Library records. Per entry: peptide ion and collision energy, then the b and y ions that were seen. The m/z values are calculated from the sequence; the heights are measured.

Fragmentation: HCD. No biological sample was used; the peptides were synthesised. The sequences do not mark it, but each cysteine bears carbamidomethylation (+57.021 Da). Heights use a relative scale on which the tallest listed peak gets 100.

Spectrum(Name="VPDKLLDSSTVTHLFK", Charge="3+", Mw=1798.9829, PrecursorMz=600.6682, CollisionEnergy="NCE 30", peaks=[(147.113, 33, "y1"), (197.128, 10, "b2"), (294.181, 49, "y2"), (323.190, 7, "y5^2"), (333.713, 6, "b6^2"), (407.265, 20, "y3"), (423.248, 14, "y7^2"), (434.742, 8, "b8^2"), (440.250, 20, "b4"), (466.764, 13, "y8^2"), (510.280, 18, "y9^2"), (544.324, 36, "y4"), (553.334, 48, "b5"), (567.793, 16, "y10^2"), (624.335, 13, "y11^2"), (645.372, 100, "y5"), (666.419, 17, "b6"), (680.877, 30, "y12^2"), (697.370, 10, "b13^2"), (744.440, 58, "y6"), (753.912, 13, "b14^2"), (781.445, 30, "b7"), (827.446, 16, "b15^2"), (845.488, 78, "y7"), (868.477, 15, "b8"), (932.520, 40, "y8"), (955.509, 16, "b9"), (1019.552, 56, "y9"), (1056.557, 16, "b10"), (1134.579, 90, "y10"), (1247.663, 26, "y11"), (1360.747, 10, "y12")])

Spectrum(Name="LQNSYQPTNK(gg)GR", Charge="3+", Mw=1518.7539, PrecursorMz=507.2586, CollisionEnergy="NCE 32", peaks=[(175.119, 2, "y1"), (232.140, 7, "y2"), (242.150, 15, "b2"), (356.193, 4, "b3"), (393.714, 23, "y6^2"), (443.225, 7, "b4"), (474.278, 6, "y3"), (582.791, 2, "y9^2"), (588.321, 22, "y4"), (606.288, 5, "b5"), (689.369, 15, "y5"), (734.347, 3, "b6"), (786.422, 100, "y6"), (914.480, 8, "y7"), (1077.544, 3, "y8"), (1164.576, 2, "y9")])

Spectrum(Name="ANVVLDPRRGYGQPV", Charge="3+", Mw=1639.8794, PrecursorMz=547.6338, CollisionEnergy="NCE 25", peaks=[(186.087, 37, "b2"), (215.139, 13, "y2"), (285.156, 16, "b3"), (384.224, 5, "b4"), (497.308, 1, "b5"), (515.283, 100, "y9^2"), (572.797, 3, "y10^2"), (612.335, 3, "b6"), (621.341, 4, "b11^2"), (629.339, 42, "y11^2"), (678.873, 68, "y12^2"), (713.881, 20, "b13^2"), (728.407, 53, "y13^2"), (785.428, 6, "y14^2")])

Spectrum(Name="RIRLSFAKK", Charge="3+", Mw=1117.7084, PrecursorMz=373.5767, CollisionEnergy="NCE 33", peaks=[(147.113, 42, "y1"), (213.650, 13, "b3^2"), (270.192, 10, "b2"), (275.208, 5, "y2"), (313.708, 19, "b5^2"), (346.245, 2, "y3"), (387.243, 27, "b6^2"), (422.761, 40, "b7^2"), (426.294, 2, "b3"), (481.811, 2, "y8^2"), (486.809, 100, "b8^2"), (493.313, 3, "y4"), (539.378, 2, "b4"), (580.345, 2, "y5"), (626.410, 2, "b5"), (693.429, 2, "y6"), (773.478, 12, "b6"), (844.515, 9, "b7")])

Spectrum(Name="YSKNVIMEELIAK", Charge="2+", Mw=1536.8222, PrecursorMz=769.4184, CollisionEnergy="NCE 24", peaks=[(147.113, 19, "y1"), (218.150, 33, "y2"), (379.198, 22, "b3"), (493.241, 17, "b4"), (592.309, 62, "b5"), (644.371, 78, "y11^2"), (687.887, 36, "y12^2"), (705.393, 34, "b6"), (833.444, 60, "y7"), (946.528, 100, "y8"), (1045.596, 43, "y9"), (1159.639, 72, "y10"), (1207.603, 14, "b10"), (1320.687, 21, "b11")])

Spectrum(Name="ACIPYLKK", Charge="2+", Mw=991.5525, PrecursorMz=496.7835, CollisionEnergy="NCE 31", peaks=[(147.113, 5, "y1"), (232.075, 94, "b2"), (275.208, 15, "y2"), (324.708, 3, "y5^2"), (345.159, 5, "b3"), (381.250, 1, "y6^2"), (388.292, 12, "y3"), (461.265, 3, "y7^2"), (551.355, 6, "y4"), (648.408, 100, "y5"), (761.492, 29, "y6"), (921.523, 2, "y7")])

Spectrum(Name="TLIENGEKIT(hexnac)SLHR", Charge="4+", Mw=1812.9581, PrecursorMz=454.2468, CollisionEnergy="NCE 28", peaks=[(175.119, 19, "y1"), (215.139, 100, "b2"), (312.178, 13, "y2"), (328.223, 6, "b3"), (425.262, 7, "y3"), (512.294, 22, "y4"), (679.357, 4, "y10^2"), (743.878, 2, "y11^2"), (885.468, 4, "b8")])

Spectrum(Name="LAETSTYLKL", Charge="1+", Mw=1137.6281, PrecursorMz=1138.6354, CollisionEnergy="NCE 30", peaks=[(185.128, 37, "b2"), (260.197, 100, "y2"), (314.171, 43, "b3"), (373.281, 36, "y3"), (415.219, 86, "b4"), (502.251, 14, "b5"), (536.344, 65, "y4"), (603.298, 37, "b6"), (637.392, 38, "y5"), (724.424, 38, "y6"), (766.362, 65, "b7"), (825.472, 35, "y7"), (879.446, 39, "b8"), (954.514, 17, "y8"), (1007.541, 17, "b9"), (1025.551, 32, "y9")])

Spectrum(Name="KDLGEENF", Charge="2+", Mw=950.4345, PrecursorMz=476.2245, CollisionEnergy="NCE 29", peaks=[(166.086, 100, "y1"), (244.129, 18, "b2"), (272.142, 1, "b5^2"), (280.129, 19, "y2"), (336.664, 4, "b6^2"), (357.213, 50, "b3"), (393.685, 1, "b7^2"), (409.172, 3, "y3"), (414.235, 10, "b4"), (543.277, 49, "b5"), (672.320, 35, "b6"), (786.363, 38, "b7")])

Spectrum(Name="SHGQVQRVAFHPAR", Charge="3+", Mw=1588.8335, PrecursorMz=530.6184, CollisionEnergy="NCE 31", peaks=[(175.119, 7, "y1"), (225.098, 33, "b2"), (282.120, 3, "b3"), (343.209, 4, "y3"), (397.207, 2, "b7^2"), (480.268, 3, "y4"), (482.260, 2, "b9^2"), (541.304, 3, "y9^2"), (590.839, 5, "y10^2"), (624.323, 1, "b11^2"), (627.336, 1, "y5"), (654.868, 7, "y11^2"), (683.379, 100, "y12^2"), (698.373, 1, "y6"), (708.368, 1, "b13^2")])

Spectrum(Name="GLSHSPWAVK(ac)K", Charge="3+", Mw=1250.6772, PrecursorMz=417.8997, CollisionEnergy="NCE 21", peaks=[(147.113, 4, "y1"), (171.113, 12, "b2"), (208.647, 7, "y3^2"), (244.166, 9, "y4^2"), (290.148, 2, "b6^2"), (317.218, 22, "y2"), (383.188, 35, "b7^2"), (385.732, 2, "y6^2"), (416.287, 46, "y3"), (418.706, 18, "b8^2"), (429.248, 1, "y7^2"), (468.240, 1, "b9^2"), (482.236, 7, "b5"), (487.324, 100, "y4"), (497.777, 1, "y8^2"), (541.293, 85, "y9^2"), (579.289, 5, "b6"), (673.403, 10, "y5"), (765.368, 11, "b7"), (770.456, 10, "y6"), (836.405, 7, "b8"), (857.488, 10, "y7"), (935.473, 1, "b9")])

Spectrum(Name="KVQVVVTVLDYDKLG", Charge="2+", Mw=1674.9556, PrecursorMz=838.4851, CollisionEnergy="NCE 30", peaks=[(189.123, 12, "y2"), (228.171, 35, "b2"), (317.218, 73, "y3"), (356.229, 42, "b3"), (412.213, 12, "y7^2"), (432.245, 35, "y4"), (455.298, 77, "b4"), (512.271, 58, "y9^2"), (554.366, 100, "b5"), (595.309, 50, "y5"), (653.434, 92, "b6"), (710.336, 42, "y6"), (754.482, 38, "b7"), (800.969, 96, "b14^2"), (823.420, 42, "y7"), (853.551, 65, "b8"), (922.488, 23, "y8"), (966.635, 42, "b9"), (1023.536, 38, "y9"), (1081.662, 50, "b10"), (1122.604, 62, "y10"), (1221.672, 46, "y11"), (1244.725, 23, "b11"), (1320.741, 27, "y12"), (1359.752, 42, "b12")])

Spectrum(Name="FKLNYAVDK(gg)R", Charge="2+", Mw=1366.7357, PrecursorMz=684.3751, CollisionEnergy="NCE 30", peaks=[(175.119, 8, "y1"), (276.171, 40, "b2"), (389.255, 27, "b3"), (417.257, 62, "y2"), (503.298, 5, "b4"), (532.284, 15, "y3"), (610.841, 25, "y9^2"), (631.352, 23, "y4"), (666.361, 9, "b5"), (702.389, 55, "y5"), (737.398, 3, "b6"), (865.453, 44, "y6"), (951.493, 12, "b8"), (979.496, 73, "y7"), (1092.580, 100, "y8")])

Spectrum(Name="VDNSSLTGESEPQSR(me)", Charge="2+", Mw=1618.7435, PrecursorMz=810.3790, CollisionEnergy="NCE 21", peaks=[(189.135, 4, "y1"), (276.167, 6, "y2"), (329.146, 4, "b3"), (416.178, 10, "b4"), (501.278, 66, "y4"), (503.210, 8, "b5"), (616.294, 22, "b6"), (630.321, 18, "y5"), (703.331, 18, "y13^2"), (717.353, 62, "y6"), (760.845, 4, "y14^2"), (774.363, 5, "b8"), (846.395, 16, "y7"), (903.417, 100, "y8"), (990.437, 10, "b10"), (1004.464, 86, "y9"), (1117.548, 28, "y10"), (1119.480, 30, "b11"), (1204.580, 17, "y11"), (1291.612, 7, "y12"), (1344.591, 2, "b13"), (1431.623, 2, "b14")])